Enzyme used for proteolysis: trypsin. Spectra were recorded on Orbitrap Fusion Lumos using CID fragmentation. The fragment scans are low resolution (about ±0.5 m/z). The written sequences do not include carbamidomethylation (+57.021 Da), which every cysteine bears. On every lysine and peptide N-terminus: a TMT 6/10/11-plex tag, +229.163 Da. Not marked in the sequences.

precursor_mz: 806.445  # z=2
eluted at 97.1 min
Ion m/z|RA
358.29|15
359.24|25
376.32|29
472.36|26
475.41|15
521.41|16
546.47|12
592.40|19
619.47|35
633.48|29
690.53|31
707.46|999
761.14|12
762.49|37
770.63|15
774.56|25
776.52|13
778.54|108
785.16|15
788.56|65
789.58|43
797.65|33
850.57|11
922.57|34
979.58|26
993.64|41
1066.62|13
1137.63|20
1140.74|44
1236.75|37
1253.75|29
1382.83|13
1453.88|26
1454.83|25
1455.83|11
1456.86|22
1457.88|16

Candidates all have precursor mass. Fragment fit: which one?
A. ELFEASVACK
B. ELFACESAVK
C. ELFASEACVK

B, peptide ELFACESAVK. The b and y ion matches total 8 for A, 18 for B and 12 for C.

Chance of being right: 0.99
Interpreted peaks: {"376.32": "y1", "472.36": "b2", "475.41": "y2", "546.47": "y3", "619.47": "b3", "633.48": "y4", "690.53": "b4", "762.49": "y5", "797.65": "p-H2O++", "850.57": "b5", "922.57": "y6", "979.58": "b6", "993.64": "y7", "1066.62": "b7", "1137.63": "b8", "1140.74": "y8", "1253.75": "y9"}